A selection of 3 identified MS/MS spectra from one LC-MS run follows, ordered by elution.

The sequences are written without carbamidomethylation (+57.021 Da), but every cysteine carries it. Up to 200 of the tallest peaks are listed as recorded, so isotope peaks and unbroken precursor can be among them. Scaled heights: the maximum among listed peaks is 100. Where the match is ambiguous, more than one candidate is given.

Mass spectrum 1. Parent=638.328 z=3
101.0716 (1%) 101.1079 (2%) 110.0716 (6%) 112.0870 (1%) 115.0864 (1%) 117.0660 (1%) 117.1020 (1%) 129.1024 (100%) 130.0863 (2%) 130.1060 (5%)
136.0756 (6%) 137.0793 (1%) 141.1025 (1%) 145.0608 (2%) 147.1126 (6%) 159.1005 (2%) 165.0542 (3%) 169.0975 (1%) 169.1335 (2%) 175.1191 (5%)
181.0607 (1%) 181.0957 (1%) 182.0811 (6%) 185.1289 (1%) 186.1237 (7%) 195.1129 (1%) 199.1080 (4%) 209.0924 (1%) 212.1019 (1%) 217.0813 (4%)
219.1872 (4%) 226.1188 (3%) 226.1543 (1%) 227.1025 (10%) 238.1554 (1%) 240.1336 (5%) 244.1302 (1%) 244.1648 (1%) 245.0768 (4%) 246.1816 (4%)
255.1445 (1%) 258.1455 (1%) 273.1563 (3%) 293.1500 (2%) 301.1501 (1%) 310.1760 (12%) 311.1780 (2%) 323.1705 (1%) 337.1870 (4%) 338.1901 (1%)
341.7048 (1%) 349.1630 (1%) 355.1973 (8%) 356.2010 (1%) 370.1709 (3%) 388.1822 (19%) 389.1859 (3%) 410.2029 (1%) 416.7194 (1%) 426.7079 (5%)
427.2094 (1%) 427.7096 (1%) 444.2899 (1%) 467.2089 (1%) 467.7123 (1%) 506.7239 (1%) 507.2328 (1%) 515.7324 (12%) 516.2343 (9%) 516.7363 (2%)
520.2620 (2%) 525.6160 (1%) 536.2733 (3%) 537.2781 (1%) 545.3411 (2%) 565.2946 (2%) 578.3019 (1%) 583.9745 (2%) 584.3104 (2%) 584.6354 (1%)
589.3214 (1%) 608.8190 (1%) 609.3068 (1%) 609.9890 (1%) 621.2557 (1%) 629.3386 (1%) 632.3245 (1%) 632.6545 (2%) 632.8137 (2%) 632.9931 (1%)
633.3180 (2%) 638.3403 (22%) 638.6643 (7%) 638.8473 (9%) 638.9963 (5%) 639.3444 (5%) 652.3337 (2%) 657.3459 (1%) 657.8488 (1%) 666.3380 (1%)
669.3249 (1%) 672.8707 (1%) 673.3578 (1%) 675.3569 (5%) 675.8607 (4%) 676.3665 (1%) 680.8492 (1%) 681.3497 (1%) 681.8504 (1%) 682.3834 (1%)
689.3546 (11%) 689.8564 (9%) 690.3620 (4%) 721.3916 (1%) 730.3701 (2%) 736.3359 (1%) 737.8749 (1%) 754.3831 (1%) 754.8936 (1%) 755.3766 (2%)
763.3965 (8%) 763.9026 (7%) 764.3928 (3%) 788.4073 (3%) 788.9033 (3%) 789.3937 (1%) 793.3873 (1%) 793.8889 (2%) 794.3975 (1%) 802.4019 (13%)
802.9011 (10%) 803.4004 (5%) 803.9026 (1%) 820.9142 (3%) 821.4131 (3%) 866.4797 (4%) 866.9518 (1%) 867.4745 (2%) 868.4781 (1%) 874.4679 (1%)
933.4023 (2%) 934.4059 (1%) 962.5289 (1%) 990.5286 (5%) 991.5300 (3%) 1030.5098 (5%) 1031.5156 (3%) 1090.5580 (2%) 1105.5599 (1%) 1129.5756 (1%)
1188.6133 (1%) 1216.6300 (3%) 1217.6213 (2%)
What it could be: {"SGKDPNHFRPAGLPEKY": 0.99}
Mods: none
Theoretical neutral mass: 1911.9591 Da
Explained intensity: 35%
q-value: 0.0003
Organism: Homo sapiens
Fragment annotation:
388.18 → b_4
802.40 → b_15 2+
310.18 → y_2
689.35 → b_13 2+
802.90 → b_15 2+ 13C
689.86 → b_13 2+ 13C
355.20 → int PEK
763.40 → y_13 2+
763.90 → y_13 2+ 13C
136.08 → imm Y
182.08 → y_1
110.07 → imm H
803.40 → b_15 2+ 13C2
337.19 → int PEK-H2O
690.36 → b_13 2+ 13C2
273.16 → b_3
370.17 → b_4-H2O
536.27 → y_4
389.19 → b_4 13C
226.12 → int PAG
821.41 → y_14 2+ 13C
820.91 → y_14 2+
633.32 → b_12 2+ 13C
793.89 → b_15-NH3 2+
520.26 → b_9 2+
311.18 → y_2 13C
565.29 → int PAGLPE
293.15 → y_2-NH3
101.11 → imm K
632.81 → b_12 2+
652.33 → int PNHFR
632.65 → prec-NH3 3+
145.06 → b_2
754.89 → y_13-NH3 2+
537.28 → y_4 13C
737.87 → b_14 2+
794.40 → b_15-NH3 2+ 13C
803.90 → b_15 2+ 13C3
736.34 → b_7
657.85 → y_11 2+
632.32 → prec-H2O 3+
301.15 → int GKD
874.47 → y_8
681.35 → b_13-NH3 2+ 13C
681.85 → b_13-NH3 2+ 13C2
349.16 → int PNH
255.14 → b_3-H2O
137.08 → imm Y 13C
680.85 → b_13-NH3 2+
793.39 → b_15-H2O 2+
632.99 → prec-NH3 3+ 13C
112.09 → imm R-NH3
589.32 → y_10 2+
356.20 → int PEK 13C
338.19 → int PEK-H2O 13C
117.07 → a_2

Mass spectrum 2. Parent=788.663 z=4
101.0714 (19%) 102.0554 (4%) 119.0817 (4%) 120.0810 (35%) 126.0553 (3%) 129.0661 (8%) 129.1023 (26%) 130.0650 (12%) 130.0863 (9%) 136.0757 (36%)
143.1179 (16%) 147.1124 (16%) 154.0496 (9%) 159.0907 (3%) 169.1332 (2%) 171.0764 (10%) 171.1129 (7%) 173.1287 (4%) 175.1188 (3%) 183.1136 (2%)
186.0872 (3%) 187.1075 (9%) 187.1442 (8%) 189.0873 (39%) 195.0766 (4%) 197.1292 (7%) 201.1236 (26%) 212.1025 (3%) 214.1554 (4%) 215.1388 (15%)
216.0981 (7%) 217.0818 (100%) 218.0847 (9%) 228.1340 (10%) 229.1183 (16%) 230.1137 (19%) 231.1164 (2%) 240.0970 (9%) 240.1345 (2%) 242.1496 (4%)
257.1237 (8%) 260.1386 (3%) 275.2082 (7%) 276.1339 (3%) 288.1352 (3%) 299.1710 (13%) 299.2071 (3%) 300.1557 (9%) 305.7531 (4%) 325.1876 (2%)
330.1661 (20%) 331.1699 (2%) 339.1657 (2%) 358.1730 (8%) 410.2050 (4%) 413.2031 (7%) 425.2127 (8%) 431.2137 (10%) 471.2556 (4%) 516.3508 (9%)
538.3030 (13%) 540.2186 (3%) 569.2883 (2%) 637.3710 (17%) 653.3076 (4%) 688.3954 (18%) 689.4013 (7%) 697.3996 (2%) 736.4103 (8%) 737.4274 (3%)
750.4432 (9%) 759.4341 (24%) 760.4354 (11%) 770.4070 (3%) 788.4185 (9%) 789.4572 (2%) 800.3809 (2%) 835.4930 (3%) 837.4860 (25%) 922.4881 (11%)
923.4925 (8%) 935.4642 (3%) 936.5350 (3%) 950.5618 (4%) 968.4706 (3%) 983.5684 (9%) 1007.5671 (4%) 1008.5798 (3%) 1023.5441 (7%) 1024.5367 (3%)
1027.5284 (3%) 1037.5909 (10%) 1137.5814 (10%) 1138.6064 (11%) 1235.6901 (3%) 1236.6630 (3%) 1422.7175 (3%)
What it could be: {"SELTQQLNALFQDKLGEVNTYAGDLQKK": 0.99}
Mods: none
Theoretical neutral mass: 3150.6197 Da
Explained intensity: 72%
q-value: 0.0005
Organism: Homo sapiens
Fragment annotation:
217.08 → b_2
189.09 → a_2
136.08 → imm Y
120.08 → imm F
201.12 → int EV-CO
129.10 → y_1-H2O
759.43 → y_7
330.17 → b_3
101.07 → imm Q
230.11 → int TQ
688.40 → y_6
143.12 → int LG-CO
147.11 → y_1
229.12 → int EV
215.14 → int LT
299.17 → int LNA
922.49 → y_8
760.44 → y_7 13C
228.13 → int LN
431.21 → b_4
1137.58 → y_10
300.16 → int LGE
218.08 → b_2 13C
516.35 → y_4
130.09 → y_1-NH3
187.14 → int LT-CO
923.49 → y_8 13C
257.12 → int QQ
358.17 → int TQQ
129.07 → int AG
216.10 → int NT
689.40 → y_6 13C
1023.54 → y_9
413.20 → b_4-H2O
275.21 → y_2
197.13 → int LT-H2O
171.11 → int LG
471.26 → int LTQQ
242.15 → int QL
214.16 → int QL-CO
102.06 → imm E
1422.72 → y_13
186.09 → int NA
1236.66 → y_11
299.21 → int KLG
968.47 → b_9-NH3
212.10 → int TQ-H2O
1027.53 → y_18 2+
276.13 → int FQ
231.12 → int TQ 13C
331.17 → b_3 13C
569.29 → y_10 2+

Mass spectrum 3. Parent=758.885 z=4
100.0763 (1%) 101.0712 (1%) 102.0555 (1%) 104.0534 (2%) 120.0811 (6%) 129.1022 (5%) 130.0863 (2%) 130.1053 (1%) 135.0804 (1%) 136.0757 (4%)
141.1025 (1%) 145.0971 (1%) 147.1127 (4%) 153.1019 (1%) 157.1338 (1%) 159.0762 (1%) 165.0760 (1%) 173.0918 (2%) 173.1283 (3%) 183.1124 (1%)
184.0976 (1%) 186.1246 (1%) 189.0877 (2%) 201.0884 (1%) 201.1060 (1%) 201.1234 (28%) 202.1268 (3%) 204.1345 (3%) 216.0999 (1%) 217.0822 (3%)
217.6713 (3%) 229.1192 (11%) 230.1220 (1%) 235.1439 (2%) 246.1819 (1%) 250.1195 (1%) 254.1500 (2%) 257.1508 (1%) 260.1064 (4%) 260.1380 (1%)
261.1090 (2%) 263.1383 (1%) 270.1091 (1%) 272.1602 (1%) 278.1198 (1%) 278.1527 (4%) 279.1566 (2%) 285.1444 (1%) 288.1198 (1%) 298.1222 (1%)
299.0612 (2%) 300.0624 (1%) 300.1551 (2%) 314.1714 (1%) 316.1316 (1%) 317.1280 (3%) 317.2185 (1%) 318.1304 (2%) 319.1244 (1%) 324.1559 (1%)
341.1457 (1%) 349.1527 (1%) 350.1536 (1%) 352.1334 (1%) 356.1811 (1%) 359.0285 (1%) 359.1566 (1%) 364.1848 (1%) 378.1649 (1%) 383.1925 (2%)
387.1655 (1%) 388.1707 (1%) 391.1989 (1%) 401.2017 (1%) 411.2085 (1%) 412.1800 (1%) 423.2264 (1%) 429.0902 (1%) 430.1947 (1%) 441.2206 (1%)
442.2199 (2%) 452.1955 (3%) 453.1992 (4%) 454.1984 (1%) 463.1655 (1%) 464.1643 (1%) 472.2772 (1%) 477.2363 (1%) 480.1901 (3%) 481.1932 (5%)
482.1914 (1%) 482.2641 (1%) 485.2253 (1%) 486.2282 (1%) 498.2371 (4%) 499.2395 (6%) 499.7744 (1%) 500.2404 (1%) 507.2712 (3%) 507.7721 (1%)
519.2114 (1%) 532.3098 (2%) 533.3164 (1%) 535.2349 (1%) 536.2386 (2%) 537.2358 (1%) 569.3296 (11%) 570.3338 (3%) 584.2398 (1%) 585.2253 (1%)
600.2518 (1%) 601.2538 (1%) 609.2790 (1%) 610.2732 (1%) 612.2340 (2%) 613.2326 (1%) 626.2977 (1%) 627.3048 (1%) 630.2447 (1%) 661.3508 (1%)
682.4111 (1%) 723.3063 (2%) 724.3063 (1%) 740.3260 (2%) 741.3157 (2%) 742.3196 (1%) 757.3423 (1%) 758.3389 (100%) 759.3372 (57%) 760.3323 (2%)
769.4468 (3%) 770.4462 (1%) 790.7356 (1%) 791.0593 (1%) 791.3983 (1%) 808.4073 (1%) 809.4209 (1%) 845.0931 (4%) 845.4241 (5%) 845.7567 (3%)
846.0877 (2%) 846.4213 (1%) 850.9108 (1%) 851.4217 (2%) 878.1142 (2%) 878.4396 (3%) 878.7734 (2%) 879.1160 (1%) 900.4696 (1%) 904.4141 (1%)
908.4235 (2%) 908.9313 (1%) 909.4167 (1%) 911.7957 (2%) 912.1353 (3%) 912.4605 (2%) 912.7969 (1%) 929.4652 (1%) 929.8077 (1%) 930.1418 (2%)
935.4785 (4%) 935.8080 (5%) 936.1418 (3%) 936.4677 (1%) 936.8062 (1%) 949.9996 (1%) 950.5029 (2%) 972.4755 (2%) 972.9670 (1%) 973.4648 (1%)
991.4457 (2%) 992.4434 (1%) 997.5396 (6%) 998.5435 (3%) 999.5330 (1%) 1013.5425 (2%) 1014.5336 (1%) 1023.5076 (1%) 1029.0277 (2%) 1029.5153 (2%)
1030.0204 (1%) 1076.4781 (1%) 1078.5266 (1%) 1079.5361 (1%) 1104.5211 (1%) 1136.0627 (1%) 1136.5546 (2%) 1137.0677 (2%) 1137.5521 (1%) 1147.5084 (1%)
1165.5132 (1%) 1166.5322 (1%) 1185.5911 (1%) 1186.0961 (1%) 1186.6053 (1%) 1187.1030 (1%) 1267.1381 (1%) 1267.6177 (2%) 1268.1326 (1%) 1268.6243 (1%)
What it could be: {"DLATVYVDVLKDSGRDYVSQFEGSALGK": 0.99}
Mods: none
Theoretical neutral mass: 3031.5138 Da
Explained intensity: 27%
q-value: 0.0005
Organism: Homo sapiens
Fragment annotation:
201.12 → a_2
229.12 → b_2
120.08 → imm F
845.42 → y_23 3+ 13C
129.10 → y_1-H2O
935.81 → y_26 3+ 13C
147.11 → y_1
935.48 → y_26 3+
845.09 → y_23 3+
136.08 → imm Y
912.14 → y_25 3+ 13C
936.14 → y_26 3+ 13C2
845.76 → y_23 3+ 13C2
202.13 → a_2 13C
204.13 → y_2
1029.03 → y_19 2+
300.16 → b_3
532.31 → y_6
1136.55 → y_21 2+ 13C
846.09 → y_23 3+ 13C3
383.19 → b_4-H2O
130.09 → y_1-NH3
911.80 → y_25 3+
1267.62 → y_12-H2O
908.42 → y_17 2+
878.11 → y_24 3+
972.48 → y_18 2+
102.06 → imm E
1136.06 → y_21 2+
808.41 → y_8
908.93 → y_17 2+ 13C
791.40 → b_21 3+
850.91 → y_16 2+
401.20 → b_4
317.22 → y_3
482.26 → b_5-H2O
661.35 → y_7
1186.10 → y_22 2+ 13C
1267.14 → y_23 2+
1185.59 → y_22 2+
378.16 → int YVD
230.12 → b_2 13C
1023.51 → y_10
1186.61 → y_22 2+ 13C2
364.18 → int TVY
272.16 → a_3
477.24 → int VYVD
101.07 → imm Q
1187.10 → y_22 2+ 13C3
1268.62 → y_12-H2O 13C
790.74 → y_22 3+
533.32 → y_6 13C
216.10 → int GSA
186.12 → y_2-H2O
130.11 → y_1-H2O 13C
314.17 → int VDV

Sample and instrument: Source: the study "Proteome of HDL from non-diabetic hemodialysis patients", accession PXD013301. The sample was taken from Homo sapiens. Sample details: material: HDL from plasma; clinical group: hemodialysis, non-diabetic. Digestion: trypsin. Note that the instrument was Q Exactive.